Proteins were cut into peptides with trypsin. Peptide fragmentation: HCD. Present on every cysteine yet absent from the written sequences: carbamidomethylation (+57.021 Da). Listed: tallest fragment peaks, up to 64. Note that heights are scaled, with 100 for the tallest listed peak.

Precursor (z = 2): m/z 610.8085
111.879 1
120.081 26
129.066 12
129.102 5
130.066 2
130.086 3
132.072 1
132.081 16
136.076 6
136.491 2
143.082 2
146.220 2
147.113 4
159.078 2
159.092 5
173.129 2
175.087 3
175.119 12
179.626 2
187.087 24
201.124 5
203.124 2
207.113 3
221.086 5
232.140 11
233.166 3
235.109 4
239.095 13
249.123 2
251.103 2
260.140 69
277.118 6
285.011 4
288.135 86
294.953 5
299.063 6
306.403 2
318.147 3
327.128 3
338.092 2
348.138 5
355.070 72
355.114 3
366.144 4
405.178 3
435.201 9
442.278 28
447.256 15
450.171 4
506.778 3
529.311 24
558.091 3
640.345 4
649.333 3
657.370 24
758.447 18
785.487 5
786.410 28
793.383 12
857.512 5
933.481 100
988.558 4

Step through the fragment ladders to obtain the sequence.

The precursor, m/z 610.8085 with charge state 2+, has neutral mass 1219.602 Da.

In the y series, reading runs from the C-terminus and begins at water plus a proton (19.018):
y1 175.119: +156.101 = R
y2 232.140: +57.021 = G
y4 442.278: +210.138 = a mass that would fit L/I + P
y5 529.311: +87.033 = S
y6 657.370: +128.059 = Q
y7 786.410: +129.040 = E
y8 933.481: +147.071 = F
MH+ minus the last y ion: 287.13 = a mass that would fit M + R, or T + W

b series, read from the N-terminus, beginning at a proton (1.007):
b2 288.135: +287.128 = a mass that would fit M + R, or T + W
b3 435.201: +147.066 = F

Combined: <287.128>FEQS<210.138>GR. These steps give only the mass of each gap.

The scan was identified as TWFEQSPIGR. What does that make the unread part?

TW accounts for the 287.128 gap (calc. 287.127).
PI accounts for the 210.138 gap (calc. 210.137).
Peptide mass: 1219.599 Da (calculated).

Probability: 99%
What each peak is:
mz,ion
175.119,y1
232.140,y2
442.278,y4
529.311,y5
657.370,y6
786.410,y7
933.481,y8
288.135,b2
435.201,b3
640.345,y6-NH3
260.140,a2
249.123,int. FE-CO
277.118,int. FE
405.178,int. FEQ
120.081,imm. F
159.092,imm. W